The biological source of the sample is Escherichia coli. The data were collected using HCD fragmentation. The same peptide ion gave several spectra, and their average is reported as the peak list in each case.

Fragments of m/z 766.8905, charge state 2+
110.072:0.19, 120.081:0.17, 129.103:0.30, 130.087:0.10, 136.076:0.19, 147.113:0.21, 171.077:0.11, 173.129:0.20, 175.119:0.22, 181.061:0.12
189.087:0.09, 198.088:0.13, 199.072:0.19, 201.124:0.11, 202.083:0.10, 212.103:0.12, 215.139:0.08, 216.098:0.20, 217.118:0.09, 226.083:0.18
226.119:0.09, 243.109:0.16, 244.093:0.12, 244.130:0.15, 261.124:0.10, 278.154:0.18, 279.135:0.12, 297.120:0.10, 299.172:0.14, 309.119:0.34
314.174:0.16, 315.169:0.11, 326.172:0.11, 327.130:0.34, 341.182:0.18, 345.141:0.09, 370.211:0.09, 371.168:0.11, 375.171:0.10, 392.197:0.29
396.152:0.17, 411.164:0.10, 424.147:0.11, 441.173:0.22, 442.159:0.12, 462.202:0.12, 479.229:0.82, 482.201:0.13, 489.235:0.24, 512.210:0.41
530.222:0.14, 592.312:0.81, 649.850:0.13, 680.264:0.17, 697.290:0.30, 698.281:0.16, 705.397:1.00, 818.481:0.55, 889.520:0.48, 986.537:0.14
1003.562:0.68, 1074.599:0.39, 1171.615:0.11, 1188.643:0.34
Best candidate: ESQNANAIILSNMK
Assignment confidence: almost certain
Modifications: none
Formula: C63H109N19O23S
Explained intensity: 73%
Order not shown by the fragments: E1-Q3
Assigned peaks:
110.072:0.19 ?, 120.081:0.17 ?, 129.103:0.30 y1-H2O, 130.087:0.10 y1-NH3, 136.076:0.19 ?, 147.113:0.21 y1, 171.077:0.11 ?, 173.129:0.20 LS-CO internal, 175.119:0.22 ?, 181.061:0.12 ?
189.087:0.09 a2, 198.088:0.13 SQ-H2O internal, 199.072:0.19 b2-H2O, 201.124:0.11 LS internal, 202.083:0.10 SN internal, 212.103:0.12 ?, 215.139:0.08 ?, 216.098:0.20 SQ internal, 217.118:0.09 ?, 226.083:0.18 ?
226.119:0.09 ?, 243.109:0.16 QN internal, 244.093:0.12 ?, 244.130:0.15 ?, 261.124:0.10 y2-NH3, 278.154:0.18 y2, 279.135:0.12 ?, 297.120:0.10 ?, 299.172:0.14 NAI internal, 309.119:0.34 ?
314.174:0.16 ?, 315.169:0.11 LSN internal, 326.172:0.11 ?, 327.130:0.34 b3-H2O, 341.182:0.18 ?, 345.141:0.09 b3, 370.211:0.09 ANAI internal, 371.168:0.11 NANA internal, 375.171:0.10 y3-NH3, 392.197:0.29 y3
396.152:0.17 ?, 411.164:0.10 ?, 424.147:0.11 ?, 441.173:0.22 b4-H2O, 442.159:0.12 b4-NH3, 462.202:0.12 y4-NH3, 479.229:0.82 y4, 482.201:0.13 ?, 489.235:0.24 ?, 512.210:0.41 b5-H2O
530.222:0.14 b5, 592.312:0.81 y5, 649.850:0.13 y12-H2O 2+, 680.264:0.17 ?, 697.290:0.30 b7-H2O, 698.281:0.16 b7-NH3, 705.397:1.00 y6, 818.481:0.55 y7, 889.520:0.48 y8, 986.537:0.14 y9-NH3
1003.562:0.68 y9, 1074.599:0.39 y10, 1171.615:0.11 y11-NH3, 1188.643:0.34 y11